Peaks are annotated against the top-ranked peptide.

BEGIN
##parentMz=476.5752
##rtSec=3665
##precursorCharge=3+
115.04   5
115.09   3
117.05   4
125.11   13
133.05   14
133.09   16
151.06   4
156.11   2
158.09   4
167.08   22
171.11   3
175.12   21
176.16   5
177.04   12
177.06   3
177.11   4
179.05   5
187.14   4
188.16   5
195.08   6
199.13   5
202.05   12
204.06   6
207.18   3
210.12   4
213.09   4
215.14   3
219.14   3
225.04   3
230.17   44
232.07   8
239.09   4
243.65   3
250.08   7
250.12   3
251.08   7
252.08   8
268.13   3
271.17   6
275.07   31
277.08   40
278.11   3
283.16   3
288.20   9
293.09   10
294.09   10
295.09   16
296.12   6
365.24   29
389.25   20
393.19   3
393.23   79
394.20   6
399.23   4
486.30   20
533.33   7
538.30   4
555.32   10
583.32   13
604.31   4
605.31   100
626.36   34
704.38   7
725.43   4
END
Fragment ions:
ion	m/z
b3	605.31
b1	393.23
intact tag	230.17
y6-H3PO4	626.36
a1	365.24
y1	175.12
y4	486.30
y3	389.25
y5-H3PO4	555.32
y2	288.20
b4	704.38
y2-NH3	271.17
y1-NH3	158.09
internal PD	213.09
internal TL-CO	187.14
y7-H3PO4	725.43
y4^2	243.65
internal VA	171.11
internal TL	215.14
First choice: (+229.16)-YPDVAS(+79.97)PTLR, probability 99%
Mods: a TMT 6/10/11-plex tag on the N-terminus and phosphorylation on S6; Formula: C58[13C]4H100N14[15N]O21P; Calculated monoisotopic mass: 1426.7060 Da; Precursor error: -1.6 ppm; Share of listed intensity explained: 53%; Organism: Homo sapiens; Observed mass: 1426.704 Da

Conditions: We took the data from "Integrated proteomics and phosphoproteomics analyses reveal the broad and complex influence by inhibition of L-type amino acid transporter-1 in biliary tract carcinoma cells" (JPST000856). The biological source of the sample is Homo sapiens. The sample: strain: KKU-213; material: biliary tract cancer cells; extract: IMAC phosphopeptide enrichment. enzyme=trypsin. MS/MS acquired on Q Exactive.